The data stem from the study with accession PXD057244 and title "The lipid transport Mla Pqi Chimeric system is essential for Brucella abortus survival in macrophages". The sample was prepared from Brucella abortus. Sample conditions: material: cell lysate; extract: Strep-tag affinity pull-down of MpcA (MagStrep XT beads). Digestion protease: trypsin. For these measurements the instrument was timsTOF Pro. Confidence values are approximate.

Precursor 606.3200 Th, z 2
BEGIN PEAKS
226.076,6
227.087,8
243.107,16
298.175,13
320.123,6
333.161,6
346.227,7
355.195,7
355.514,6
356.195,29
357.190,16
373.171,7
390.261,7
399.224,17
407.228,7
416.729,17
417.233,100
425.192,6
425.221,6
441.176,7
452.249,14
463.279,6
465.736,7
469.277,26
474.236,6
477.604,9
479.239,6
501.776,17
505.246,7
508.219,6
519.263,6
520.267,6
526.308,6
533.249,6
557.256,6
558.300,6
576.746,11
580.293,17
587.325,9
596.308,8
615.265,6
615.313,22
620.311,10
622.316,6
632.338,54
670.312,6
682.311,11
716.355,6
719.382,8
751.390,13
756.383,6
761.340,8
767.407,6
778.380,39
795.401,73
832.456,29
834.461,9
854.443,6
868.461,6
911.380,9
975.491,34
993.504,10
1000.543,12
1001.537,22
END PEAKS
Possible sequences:
#1 NQLIYYPTVT - 99%
Modifications: none | Theoretical neutral mass: 1210.6234 Da | Precursor mass error: +1.7 ppm | Intensity explained: 53% | Bonds covered: 6 of 9 | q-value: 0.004 | Organism: Brucella abortus | Termini: one end was not made by the enzyme
Matched peaks:
y4	417.233
b6	795.401
b5	632.338
b6-17	778.380
b8-18	975.491
b3	356.195
b4	469.277
b5-17	615.313
y5	580.293
y4-18	399.224
b2	243.107
b4-17	452.249
internal-PTV	298.175
b8	993.504
a6	767.407